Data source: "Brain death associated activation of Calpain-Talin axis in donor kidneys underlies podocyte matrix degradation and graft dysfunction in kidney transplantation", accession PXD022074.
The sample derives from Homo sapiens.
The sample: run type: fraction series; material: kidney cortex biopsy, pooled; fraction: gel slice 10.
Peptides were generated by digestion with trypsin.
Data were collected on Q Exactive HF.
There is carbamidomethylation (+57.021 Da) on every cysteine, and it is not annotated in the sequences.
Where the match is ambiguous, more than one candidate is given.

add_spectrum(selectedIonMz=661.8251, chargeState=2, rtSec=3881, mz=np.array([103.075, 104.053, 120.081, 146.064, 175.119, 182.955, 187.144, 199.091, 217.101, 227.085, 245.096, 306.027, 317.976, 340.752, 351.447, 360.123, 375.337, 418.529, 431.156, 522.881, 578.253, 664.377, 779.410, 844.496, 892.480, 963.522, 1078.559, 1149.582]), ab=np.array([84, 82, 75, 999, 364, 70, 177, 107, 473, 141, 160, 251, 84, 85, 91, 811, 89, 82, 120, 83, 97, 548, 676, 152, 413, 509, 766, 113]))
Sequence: (ac)-MADALDNYVIR [more likely than not]
Observed mass: 1321.636 Da
Ion assignments:
175.12,y1 +R
664.38,y5
779.41,y6 +D
892.48,y7 +L
963.52,y8 +A
1078.56,y9 +D
1149.58,y10 +A
245.10,b2 +(ac)-MA
360.12,b3 +D
431.16,b4 +A
227.09,b2-H2O
146.06,a1
217.10,a2
104.05,M immonium